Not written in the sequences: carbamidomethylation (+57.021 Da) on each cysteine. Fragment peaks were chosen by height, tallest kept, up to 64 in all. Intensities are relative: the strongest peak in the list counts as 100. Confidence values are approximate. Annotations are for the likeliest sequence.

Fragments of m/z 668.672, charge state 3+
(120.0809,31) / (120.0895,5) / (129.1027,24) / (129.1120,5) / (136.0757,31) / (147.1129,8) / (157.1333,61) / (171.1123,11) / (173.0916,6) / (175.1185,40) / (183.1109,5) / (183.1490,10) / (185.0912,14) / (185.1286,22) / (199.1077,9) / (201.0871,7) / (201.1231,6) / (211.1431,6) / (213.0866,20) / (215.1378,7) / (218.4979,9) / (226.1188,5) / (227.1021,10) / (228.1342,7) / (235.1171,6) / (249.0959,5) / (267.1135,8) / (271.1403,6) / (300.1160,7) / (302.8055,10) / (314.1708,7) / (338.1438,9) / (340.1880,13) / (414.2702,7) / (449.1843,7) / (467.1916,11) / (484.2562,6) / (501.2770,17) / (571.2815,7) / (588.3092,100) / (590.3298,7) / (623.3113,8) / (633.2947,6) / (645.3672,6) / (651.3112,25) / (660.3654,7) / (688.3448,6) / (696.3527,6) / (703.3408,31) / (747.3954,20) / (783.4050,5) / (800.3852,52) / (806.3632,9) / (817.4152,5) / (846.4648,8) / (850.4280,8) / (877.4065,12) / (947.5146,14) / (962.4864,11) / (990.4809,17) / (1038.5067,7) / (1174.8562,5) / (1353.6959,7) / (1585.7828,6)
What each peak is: {"y5": 588.3092, "a2": 157.1333, "y7": 800.3852, "y1": 175.1185, "y6": 703.3408, "b6": 651.3112, "b2": 185.1286, "internal-PD": 213.0866, "y4": 501.2770, "b9": 990.4809, "internal-SP": 185.0912, "internal-PEL": 340.1880, "b8": 877.4065, "a9": 962.4864, "internal-TP-CO": 171.1123, "internal-EAEH": 467.1916, "internal-PE": 227.1021, "internal-AEH": 338.1438, "internal-TP": 199.1077, "a6": 623.3113, "internal-EA": 201.0871, "y5-NH3": 571.2815, "internal-PDS": 300.1160, "internal-IT": 215.1378, "y12": 1353.6959, "b3": 314.1708, "b6-H2O": 633.2947, "internal-EA-CO": 173.0916, "internal-HP": 235.1171, "y4-NH3": 484.2562, "immonium R": 129.1120}
Plausible peptides: {"ALEAEHPELITPDSPTQR": "99%"}
Modifications: none
Chemical formula: C86H138N24O31
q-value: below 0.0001
Taxon: Proteus mirabilis
Observed mass: 2002.994 Da

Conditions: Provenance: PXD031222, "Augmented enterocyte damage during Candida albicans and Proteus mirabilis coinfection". The study's record names Candida albicans and Proteus mirabilis HI4320. The digest was prepared with trypsin. Acquired on Q Exactive HF.